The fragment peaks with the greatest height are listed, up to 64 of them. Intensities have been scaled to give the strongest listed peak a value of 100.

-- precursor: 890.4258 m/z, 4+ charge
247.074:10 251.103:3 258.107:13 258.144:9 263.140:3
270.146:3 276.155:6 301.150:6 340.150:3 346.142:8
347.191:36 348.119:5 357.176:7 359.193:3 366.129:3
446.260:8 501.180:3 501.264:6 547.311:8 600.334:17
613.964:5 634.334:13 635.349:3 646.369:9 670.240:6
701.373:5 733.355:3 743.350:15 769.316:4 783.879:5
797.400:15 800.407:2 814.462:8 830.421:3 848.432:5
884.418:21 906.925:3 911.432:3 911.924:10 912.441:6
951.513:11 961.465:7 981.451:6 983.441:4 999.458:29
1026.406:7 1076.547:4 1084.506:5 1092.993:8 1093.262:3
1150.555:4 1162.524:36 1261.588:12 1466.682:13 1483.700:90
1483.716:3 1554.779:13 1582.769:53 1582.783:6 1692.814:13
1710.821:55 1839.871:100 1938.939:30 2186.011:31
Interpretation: KGDSLVTIHSNSEDVQEVMDIVYDSYSTVAEK (99%)
Backbone bonds with an ion: 21 of 31
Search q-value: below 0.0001
From protein: Pyrimidine-nucleoside phosphorylase (pdp, A0A0B6ADV4)
Residues: 390-421
Taxon: Priestia megaterium
Residues the ladder does not order: K1-D3, S4-L5, S10-D14, M19-D20, D24-S25, E31-K32
Annotated peaks: b17 (1839.871) | b14 (1483.700) | b16 (1710.821) | b15 (1582.769) | y3 (347.191) | y10 (1162.524) | b18 (1938.939) | y9 (999.458) | b6 (600.334) | y7 (797.400) | b14-NH3 (1466.682) | y6 (634.334) | b16-H2O (1692.814) | QE internal (258.107) | a15 (1554.779) | y11 (1261.588) | b9 (951.513) | b17-NH3++ (911.924) | MD internal (247.074) | y2-H2O (258.144) | y4 (446.260) | y5 (547.311) | VMD internal (346.142) | b20++ (1092.993) | b8 (814.462) | b18-NH3++ (961.465) | VQE internal (357.176) | y2 (276.155) | b3 (301.150) | b5 (501.264) | y9-H2O (981.451) | YDS-H2O internal (348.119) | b20-NH3++ (1084.506) | b17+++ (613.964) | b7 (701.373) | SY internal (251.103) | b17-H2O++ (911.432) | YDS internal (366.129) | VY internal (263.140) | b14-H2O++ (733.355) | STVA internal (359.193)

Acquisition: In terms of species, the sample is from Priestia megaterium NBRC 15308 = ATCC 14581. Conditions of this sample: strain: NBRC 15308 (ATCC 14581). Proteins were subjected to digestion with trypsin. MS/MS acquired on Q Exactive.